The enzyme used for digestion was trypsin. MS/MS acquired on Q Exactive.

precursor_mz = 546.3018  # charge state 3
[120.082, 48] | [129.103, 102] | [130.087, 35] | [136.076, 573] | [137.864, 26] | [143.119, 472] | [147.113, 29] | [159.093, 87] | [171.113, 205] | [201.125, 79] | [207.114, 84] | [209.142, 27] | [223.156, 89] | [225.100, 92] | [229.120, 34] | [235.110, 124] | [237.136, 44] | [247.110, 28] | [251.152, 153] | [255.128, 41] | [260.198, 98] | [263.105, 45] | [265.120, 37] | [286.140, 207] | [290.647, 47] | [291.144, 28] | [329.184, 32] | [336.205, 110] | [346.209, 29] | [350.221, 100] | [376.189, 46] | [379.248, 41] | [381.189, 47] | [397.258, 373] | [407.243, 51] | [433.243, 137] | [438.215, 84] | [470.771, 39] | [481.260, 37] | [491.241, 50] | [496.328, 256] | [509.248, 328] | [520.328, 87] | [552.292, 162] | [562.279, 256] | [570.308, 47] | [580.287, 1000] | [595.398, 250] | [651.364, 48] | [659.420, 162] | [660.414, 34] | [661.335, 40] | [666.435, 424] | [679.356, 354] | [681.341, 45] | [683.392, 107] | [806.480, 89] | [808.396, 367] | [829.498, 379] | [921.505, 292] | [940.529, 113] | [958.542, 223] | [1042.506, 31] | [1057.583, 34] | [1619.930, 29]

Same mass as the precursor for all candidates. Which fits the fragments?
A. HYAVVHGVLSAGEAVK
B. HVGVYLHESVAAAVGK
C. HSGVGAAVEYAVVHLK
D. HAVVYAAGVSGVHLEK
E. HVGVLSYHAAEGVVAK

C = HSGVGAAVEYAVVHLK. Matched ions (b and y): 2 for A, 2 for B, 18 for C, 3 for D and 2 for E.

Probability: 99%
Peak identities:
147.113  y1
260.198  y2
397.258  y3
496.328  y4
595.398  y5
666.435  y6
829.498  y7
958.542  y8
225.100  b2
381.189  b4
438.215  b5
509.248  b6
255.128  b6²⁺
580.287  b7
290.647  b7²⁺
679.356  b8
808.396  b9
1042.506  b11
129.103  y1-H2O
130.087  y1-NH3
379.248  y3-H2O
940.529  y8-H2O
470.771  y8-H2O²⁺
491.241  b6-H2O
562.279  b7-H2O
661.335  b8-H2O
552.292  a7
651.364  a8
143.119  int(AV-CO)
171.113  int(AV)
201.125  int(VE-CO)
207.114  int(YA-CO)
209.142  int(VH-CO)
223.156  int(HL-CO)
229.120  int(VE)
235.110  int(YA)
237.136  int(VH)
251.152  int(HL)
336.205  int(VVH)
350.221  int(VHL)
407.243  int(AVVH)
136.076  imm(Y)